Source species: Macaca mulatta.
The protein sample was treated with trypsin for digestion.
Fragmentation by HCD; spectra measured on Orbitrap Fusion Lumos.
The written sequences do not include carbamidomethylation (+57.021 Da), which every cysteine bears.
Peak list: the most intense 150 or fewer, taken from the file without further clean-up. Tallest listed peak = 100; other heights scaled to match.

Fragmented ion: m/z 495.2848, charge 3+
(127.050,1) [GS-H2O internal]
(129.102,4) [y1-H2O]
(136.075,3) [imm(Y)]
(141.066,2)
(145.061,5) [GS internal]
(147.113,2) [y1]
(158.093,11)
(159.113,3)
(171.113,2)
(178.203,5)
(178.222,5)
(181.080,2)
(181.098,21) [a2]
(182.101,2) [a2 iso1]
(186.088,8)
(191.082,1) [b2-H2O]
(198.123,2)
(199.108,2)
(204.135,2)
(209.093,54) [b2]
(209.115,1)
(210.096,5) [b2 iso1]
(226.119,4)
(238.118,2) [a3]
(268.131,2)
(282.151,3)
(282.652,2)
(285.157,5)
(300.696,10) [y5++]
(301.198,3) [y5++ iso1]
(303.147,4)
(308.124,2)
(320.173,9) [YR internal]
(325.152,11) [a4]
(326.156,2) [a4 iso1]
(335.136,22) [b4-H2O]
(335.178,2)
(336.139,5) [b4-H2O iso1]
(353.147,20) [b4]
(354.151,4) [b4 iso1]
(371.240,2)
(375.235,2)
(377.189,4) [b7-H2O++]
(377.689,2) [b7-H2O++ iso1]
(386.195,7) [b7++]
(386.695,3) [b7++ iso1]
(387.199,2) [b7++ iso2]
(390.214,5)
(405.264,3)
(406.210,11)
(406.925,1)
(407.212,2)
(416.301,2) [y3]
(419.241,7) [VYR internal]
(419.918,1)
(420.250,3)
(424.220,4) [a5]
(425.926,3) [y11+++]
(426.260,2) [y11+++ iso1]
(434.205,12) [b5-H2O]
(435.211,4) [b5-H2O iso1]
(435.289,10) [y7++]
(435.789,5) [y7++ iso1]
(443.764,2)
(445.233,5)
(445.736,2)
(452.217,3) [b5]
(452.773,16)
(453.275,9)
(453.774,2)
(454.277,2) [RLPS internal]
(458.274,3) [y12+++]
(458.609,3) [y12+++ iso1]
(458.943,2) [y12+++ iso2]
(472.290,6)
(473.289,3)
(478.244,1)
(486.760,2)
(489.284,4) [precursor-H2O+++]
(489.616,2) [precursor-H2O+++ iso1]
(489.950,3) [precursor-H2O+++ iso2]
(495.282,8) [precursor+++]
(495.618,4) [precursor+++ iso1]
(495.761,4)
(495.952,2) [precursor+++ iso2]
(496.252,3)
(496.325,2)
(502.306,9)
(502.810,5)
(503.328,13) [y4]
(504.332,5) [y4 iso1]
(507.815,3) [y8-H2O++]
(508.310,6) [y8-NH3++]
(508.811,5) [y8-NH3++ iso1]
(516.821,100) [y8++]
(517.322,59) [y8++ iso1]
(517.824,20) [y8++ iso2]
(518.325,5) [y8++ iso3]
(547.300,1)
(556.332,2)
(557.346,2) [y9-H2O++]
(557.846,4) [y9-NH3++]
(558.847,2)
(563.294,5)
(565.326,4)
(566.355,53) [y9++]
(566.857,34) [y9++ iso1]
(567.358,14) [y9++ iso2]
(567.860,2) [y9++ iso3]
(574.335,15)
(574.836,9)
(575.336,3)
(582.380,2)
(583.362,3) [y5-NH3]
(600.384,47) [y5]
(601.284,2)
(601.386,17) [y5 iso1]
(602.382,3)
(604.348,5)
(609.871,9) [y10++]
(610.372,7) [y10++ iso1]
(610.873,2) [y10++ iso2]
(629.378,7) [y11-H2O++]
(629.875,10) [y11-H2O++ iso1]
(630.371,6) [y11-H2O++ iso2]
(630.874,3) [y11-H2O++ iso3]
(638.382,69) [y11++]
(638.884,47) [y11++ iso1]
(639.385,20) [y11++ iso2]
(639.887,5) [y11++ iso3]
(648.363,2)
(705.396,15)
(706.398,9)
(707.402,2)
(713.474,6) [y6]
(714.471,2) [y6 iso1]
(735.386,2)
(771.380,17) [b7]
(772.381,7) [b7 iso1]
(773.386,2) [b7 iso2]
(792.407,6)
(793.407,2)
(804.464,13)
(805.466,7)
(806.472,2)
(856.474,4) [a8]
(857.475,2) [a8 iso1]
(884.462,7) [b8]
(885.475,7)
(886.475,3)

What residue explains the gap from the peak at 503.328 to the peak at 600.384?
Gap: 97.056 | Match: proline (P) | Residue mass: 97.053

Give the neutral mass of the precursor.
1482.833 Da; that is (m/z − 1.00728) times 3.

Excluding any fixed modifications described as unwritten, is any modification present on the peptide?
Reportable modification: yes; cyclisation to pyroglutamate on the N-terminus.

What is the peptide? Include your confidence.
[Gln->pyro-Glu]-QPGSVYRLPSLRK (confident, 99%)
Probable co-eluting peptide: NAVTTLWGK (2+), giving 186.088: b2; 204.135: y2; 285.157: b3; 390.214: y3; 604.348: y5; 705.396: y6; 804.464: y7